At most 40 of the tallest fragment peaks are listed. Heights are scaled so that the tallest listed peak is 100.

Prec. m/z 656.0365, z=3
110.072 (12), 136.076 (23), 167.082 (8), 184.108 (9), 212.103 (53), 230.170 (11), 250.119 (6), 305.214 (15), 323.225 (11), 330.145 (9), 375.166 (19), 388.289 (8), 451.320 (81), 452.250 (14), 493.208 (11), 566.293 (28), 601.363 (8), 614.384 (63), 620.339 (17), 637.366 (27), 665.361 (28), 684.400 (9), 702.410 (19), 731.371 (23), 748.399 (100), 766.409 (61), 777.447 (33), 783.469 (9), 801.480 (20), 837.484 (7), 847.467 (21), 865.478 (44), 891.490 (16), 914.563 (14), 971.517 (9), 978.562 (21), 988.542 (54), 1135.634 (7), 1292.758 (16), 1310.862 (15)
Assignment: (+304.21)-M(+15.99)NVTVLPNYYK(+304.21) (99%)
Monoisotopic mass: 1965.0891 Da | Intensity explained: 82% | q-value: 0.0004 | Protein: Leucine-rich PPR motif-containing protein, mitochondrial (LRPPRC, A0A9F2NB06) | Position in protein: 612-622 | Observed mass: 1965.088 Da | Residues the ladder does not order: none
Peak identities: 136.076 [imm Y]; 184.108 [int(PN-CO)]; 212.103 [int(PN)]; 305.214 [cleaved tag]; 375.166 [int(PNY)]; 451.320 [y1]; 452.250 [b1]; 566.293 [b2]; 601.363 [b3-CH4SO]; 614.384 [y2]; 637.366 [a3]; 665.361 [b3]; 702.410 [b4-CH4SO]; 748.399 [b4-H2O]; 766.409 [b4]; 777.447 [y3]; 801.480 [b5-CH4SO]; 837.484 [a5]; 847.467 [b5-H2O]; 865.478 [b5]; 891.490 [y4]; 914.563 [b6-CH4SO]; 971.517 [y5-NH3]; 978.562 [b6]; 988.542 [y5]

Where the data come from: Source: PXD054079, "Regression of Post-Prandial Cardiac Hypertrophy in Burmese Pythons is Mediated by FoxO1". Origin (species): Python bivittatus. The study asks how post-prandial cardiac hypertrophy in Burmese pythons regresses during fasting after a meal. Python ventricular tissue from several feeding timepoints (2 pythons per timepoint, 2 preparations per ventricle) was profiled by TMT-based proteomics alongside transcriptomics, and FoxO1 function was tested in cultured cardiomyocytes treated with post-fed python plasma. Sample details: material: heart ventricle tissue; mixed: pooled feeding timepoints (TMT multiplex). Protein cleavage by trypsin. For these measurements the instrument was Q Exactive HF-X. Peaks come from MaxQuant's processed lists, in which most multiply charged fragments are given as 1+.